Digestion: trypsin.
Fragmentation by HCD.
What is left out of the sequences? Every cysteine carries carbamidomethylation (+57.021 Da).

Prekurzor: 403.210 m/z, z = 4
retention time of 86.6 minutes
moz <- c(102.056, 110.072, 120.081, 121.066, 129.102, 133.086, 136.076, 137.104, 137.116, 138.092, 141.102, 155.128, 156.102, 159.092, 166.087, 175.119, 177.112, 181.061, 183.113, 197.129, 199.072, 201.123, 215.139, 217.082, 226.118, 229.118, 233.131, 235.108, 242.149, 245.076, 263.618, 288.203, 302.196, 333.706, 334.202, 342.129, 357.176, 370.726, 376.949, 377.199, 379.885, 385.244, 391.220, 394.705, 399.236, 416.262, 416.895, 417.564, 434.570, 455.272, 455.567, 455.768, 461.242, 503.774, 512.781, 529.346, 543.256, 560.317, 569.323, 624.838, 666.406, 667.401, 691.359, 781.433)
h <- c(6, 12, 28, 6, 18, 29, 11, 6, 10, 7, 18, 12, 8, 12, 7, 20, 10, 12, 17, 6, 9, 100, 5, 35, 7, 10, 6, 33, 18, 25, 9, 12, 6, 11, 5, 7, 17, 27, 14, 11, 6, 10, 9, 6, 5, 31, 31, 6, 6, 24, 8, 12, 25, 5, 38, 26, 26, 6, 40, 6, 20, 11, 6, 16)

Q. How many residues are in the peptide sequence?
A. The peptide is 13 residues long.

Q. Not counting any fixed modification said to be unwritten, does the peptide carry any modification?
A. No, there is none to report.

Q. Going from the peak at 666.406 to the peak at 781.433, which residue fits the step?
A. The distance between the peaks is 115.027, which fits the residue mass of aspartate (D), 115.027.

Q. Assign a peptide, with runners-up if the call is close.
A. DLDELDKDHLQLR, 0.99

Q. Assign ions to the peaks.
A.
  102.056 imm. E
  110.072 imm. H
  175.119 y1
  201.123 a2
  217.082 internal DE-CO
  229.118 b2
  242.149 internal LQ
  245.076 internal DE
  288.203 y2
  333.706 y5++
  379.885 y9+++
  391.220 y6++
  399.236 y3-NH3
  416.262 y3
  455.272 y7++
  461.242 y11+++
  503.774 y8-H2O++
  512.781 y8++
  529.346 y4
  560.317 y9-H2O++
  569.323 y9++
  624.838 y10-H2O++
  666.406 y5
  691.359 y11++
  781.433 y6

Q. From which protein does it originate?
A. Nesprin-2 (SYNE2, Q8WXH0), residues 355 to 367.

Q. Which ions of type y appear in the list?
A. y1, y2, y3, y4, y5, y6, y7, y8, y9 and y11.

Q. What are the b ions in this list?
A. b2.

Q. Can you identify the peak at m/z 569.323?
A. The signal at m/z 569.323 corresponds to y9++, namely the last 9 residues (LDKDHLQLR), charge 2+.